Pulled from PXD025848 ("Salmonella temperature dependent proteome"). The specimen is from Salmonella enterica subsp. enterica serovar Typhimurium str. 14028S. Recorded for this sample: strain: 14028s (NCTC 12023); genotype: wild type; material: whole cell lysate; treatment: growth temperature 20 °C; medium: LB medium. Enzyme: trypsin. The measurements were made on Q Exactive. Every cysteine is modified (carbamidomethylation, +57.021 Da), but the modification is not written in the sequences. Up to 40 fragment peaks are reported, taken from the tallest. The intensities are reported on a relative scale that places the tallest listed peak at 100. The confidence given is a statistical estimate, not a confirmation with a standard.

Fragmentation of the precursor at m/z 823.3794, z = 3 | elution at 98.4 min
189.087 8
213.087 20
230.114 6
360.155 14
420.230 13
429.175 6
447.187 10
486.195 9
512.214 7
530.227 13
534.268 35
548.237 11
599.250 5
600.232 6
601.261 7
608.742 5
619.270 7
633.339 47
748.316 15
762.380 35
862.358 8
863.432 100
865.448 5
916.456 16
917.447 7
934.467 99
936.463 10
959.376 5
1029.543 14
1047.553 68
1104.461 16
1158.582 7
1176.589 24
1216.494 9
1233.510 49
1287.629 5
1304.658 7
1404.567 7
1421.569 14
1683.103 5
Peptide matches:
#1 STPDFSTAENNQELATEVNCLK - near certain
Formula: C102H162N28O41S | Theoretical neutral mass: 2467.1173 Da | Matched intensity: 79%
Labelled peaks: 189.087 -> b2, 213.087 -> int(PD), 360.155 -> int(PDF), 420.230 -> y3, 429.175 -> int(AENN), 447.187 -> int(PDFS), 486.195 -> int(ENNQ), 530.227 -> b5-H2O, 534.268 -> y4, 548.237 -> b5, 619.270 -> int(PDFSTA), 633.339 -> y5, 762.380 -> y6, 863.432 -> y7, 916.456 -> y8-H2O, 917.447 -> y16²⁺, 934.467 -> y8, 1029.543 -> y9-H2O, 1047.553 -> y9, 1158.582 -> y10-H2O, 1176.589 -> y10, 1287.629 -> y11-NH3, 1304.658 -> y11, 1404.567 -> b13-NH3, 1421.569 -> b13